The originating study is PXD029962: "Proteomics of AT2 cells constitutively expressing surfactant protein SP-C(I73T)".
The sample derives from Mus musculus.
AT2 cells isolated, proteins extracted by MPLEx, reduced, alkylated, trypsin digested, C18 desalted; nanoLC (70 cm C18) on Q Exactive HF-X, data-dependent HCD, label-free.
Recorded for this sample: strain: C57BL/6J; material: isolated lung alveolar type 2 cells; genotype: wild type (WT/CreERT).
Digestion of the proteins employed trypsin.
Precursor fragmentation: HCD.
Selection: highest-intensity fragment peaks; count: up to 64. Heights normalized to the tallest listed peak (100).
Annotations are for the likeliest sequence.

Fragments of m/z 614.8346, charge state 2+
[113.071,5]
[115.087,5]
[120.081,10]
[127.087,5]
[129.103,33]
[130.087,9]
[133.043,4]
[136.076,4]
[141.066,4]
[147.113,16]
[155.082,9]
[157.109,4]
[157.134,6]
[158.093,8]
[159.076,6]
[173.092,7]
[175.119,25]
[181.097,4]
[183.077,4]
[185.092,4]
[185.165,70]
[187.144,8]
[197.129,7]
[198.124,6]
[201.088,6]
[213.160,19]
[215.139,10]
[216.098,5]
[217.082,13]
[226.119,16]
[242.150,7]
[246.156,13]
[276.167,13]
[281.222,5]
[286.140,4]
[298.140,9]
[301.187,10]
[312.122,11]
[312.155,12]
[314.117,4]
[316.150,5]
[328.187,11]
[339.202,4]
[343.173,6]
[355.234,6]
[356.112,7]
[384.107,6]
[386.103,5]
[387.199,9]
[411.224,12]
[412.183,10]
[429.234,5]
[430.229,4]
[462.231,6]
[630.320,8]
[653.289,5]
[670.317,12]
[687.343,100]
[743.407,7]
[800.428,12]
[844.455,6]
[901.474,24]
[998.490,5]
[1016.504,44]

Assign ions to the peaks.
mz,ion
175.119,y1 +R
276.167,y2 +T
462.231,y3 +E(+57.02)
687.343,y5 +PQ
800.428,y6 +L
901.474,y7 +T
1016.504,y8 +D
213.160,b2 +LV
328.187,b3 +D
429.234,b4 +T
157.109,y1-H2O
158.093,y1-NH3
670.317,y5-NH3
998.490,y8-H2O
411.224,b4-H2O
185.165,a2
187.144,internal TL-CO
197.129,internal TL-H2O
198.124,internal PQ-CO
215.139,internal TL
217.082,internal DT
226.119,internal PQ
298.140,internal VDT-H2O
316.150,internal VDT
339.202,internal LPQ
412.183,internal PQE(+57.02)

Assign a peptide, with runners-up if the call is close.
LVDTLPQE(+57.02)TR - very likely, 90%

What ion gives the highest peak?
The identity of the m/z 687.343 peak is y5: the last 5 residues (PQETR), charge 1+.